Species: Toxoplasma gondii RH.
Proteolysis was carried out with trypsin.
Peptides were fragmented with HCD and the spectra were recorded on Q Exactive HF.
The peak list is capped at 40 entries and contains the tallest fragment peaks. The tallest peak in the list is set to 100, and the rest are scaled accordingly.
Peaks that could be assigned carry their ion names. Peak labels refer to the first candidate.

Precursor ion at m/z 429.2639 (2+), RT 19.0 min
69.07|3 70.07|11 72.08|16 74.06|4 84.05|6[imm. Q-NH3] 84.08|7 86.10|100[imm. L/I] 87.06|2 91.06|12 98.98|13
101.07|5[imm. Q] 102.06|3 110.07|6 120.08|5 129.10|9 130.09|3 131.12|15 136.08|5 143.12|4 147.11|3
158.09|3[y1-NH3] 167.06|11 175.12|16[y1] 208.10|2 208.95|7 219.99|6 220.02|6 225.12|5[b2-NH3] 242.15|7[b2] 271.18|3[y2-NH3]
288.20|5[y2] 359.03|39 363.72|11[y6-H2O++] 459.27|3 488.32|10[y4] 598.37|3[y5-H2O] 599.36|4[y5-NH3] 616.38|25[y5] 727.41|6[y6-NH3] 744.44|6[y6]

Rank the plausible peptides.
IQQSLLR (99%)

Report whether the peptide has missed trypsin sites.
Zero missed sites.

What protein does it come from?
Mitochondrial association factor 1 form b0 (MAF1b0, A0A140H545), residues 247 to 253; number of other genes with the same peptide: 2.

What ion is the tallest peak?
m/z 86.10 = imm. L/I; the immonium ion of leucine or isoleucine.

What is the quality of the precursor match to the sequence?
The deviation from the calculated m/z of 429.2638 is +0.2 ppm.